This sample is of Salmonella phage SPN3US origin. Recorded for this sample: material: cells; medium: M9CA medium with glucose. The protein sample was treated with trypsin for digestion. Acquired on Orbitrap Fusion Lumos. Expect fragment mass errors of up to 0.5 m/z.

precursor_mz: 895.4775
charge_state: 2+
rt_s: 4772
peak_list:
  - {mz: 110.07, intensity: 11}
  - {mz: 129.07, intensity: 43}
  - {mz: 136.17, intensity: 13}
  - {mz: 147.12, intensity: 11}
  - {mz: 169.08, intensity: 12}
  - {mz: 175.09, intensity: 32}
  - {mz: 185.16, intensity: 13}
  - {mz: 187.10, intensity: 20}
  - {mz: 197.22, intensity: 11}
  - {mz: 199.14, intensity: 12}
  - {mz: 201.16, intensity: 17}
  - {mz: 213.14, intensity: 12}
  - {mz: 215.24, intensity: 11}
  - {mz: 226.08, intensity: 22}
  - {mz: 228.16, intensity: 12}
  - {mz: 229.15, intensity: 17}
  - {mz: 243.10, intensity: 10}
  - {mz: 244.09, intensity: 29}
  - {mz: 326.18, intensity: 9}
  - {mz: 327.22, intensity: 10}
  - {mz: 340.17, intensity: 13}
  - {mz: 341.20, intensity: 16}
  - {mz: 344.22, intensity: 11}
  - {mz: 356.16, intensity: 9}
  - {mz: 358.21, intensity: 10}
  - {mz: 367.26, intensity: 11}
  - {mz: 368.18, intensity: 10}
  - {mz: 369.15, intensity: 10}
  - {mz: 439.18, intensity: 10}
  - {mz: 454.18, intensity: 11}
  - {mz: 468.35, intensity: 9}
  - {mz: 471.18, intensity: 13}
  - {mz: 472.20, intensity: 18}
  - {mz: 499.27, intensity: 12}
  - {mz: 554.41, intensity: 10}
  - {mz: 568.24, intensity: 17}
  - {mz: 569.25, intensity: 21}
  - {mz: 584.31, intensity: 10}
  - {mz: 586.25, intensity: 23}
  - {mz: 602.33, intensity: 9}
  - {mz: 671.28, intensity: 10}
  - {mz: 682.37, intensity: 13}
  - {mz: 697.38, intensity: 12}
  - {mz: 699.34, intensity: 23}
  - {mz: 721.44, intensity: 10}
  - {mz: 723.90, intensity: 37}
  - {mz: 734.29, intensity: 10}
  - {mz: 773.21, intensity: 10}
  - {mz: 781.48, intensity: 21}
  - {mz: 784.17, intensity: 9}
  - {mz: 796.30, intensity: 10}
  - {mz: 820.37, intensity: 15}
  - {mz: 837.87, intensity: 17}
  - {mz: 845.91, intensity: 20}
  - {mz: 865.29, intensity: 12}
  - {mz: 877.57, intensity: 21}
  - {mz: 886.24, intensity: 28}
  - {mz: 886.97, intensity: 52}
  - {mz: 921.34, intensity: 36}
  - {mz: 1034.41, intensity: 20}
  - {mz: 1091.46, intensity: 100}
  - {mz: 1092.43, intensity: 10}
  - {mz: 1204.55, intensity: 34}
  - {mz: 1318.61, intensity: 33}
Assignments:
ion	m/z
y1 +R	175.09
y5	602.33
y6 +W[+31.9898]	820.37
y7 +T	921.34
y8 +L	1034.41
y9 +G	1091.46
y10 +L	1204.55
y11 +N	1318.61
y12^2 +K	723.90
y13^2 +D	781.48
y14^2 +L	837.87
b2 +DL	229.15
b3 +D	344.22
b4 +K	472.20
b5 +N	586.25
b6 +L	699.34
y5-18	584.31
b4-18	454.18
b5-18	568.24
b5-17	569.25
b6-17	682.37
a2	201.16
a6	671.28
y9 13C	1092.43
Candidate: DLDKNLGLTW[+31.9898]TLNVR
Est. probability: 90%
Mods: dioxidation on W10
Elemental formula: C78H128N22O26
Theoretical neutral mass: 1788.9370 Da
Error: +1.9 ppm
Backbone bonds with an ion: 11 of 14
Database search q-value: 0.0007
Source protein: Putative major capsid protein (SPN3US_0075, G5DEG8)
Location: 136-150
Order not fixed by the main ion series: T11-V14